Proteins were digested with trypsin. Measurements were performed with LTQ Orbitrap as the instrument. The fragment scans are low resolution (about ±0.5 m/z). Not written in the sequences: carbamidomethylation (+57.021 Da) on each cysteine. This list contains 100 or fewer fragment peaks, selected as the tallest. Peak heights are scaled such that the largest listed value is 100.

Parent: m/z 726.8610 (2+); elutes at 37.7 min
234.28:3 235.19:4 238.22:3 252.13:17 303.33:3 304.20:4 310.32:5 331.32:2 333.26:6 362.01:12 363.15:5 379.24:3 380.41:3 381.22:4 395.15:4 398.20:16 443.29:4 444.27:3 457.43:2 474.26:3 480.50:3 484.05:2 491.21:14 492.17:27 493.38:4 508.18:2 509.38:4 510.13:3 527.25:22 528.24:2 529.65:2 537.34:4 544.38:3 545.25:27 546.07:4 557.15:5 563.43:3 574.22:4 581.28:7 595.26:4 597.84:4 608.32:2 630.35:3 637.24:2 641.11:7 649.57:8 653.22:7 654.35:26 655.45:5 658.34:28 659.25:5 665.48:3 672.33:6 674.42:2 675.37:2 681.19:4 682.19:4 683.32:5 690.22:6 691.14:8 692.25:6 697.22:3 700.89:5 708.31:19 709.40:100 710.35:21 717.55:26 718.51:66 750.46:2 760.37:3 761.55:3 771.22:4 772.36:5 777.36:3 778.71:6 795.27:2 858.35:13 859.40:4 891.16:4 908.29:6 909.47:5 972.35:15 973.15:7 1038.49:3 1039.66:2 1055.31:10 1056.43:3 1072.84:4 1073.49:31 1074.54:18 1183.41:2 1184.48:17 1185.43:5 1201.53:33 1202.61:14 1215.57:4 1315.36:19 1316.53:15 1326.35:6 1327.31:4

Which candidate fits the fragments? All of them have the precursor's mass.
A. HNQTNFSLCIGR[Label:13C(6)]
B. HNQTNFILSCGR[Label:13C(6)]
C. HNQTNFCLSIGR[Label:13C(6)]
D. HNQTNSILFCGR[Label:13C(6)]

D fits best.

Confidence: 0.99
What each peak is: 238.22: y2, 252.13: b2, 362.01: b3-H2O, 398.20: y3, 527.25: y4-H2O, 545.25: y4, 546.07: y4 iso1, 595.26: b5, 658.34: y5, 659.25: y5 iso1, 717.55: parent-H2O^2+, 777.36: b7-H2O, 795.27: b7, 858.35: y7, 859.40: y7 iso1, 908.29: b8, 972.35: y8, 1038.49: b9-NH3, 1055.31: b9, 1073.49: y9, 1074.54: y9 iso1, 1184.48: y10-NH3, 1185.43: y10-NH3 iso1, 1201.53: y10, 1202.61: y10 iso1, 1215.57: b10, 1315.36: y11, 1316.53: y11 iso1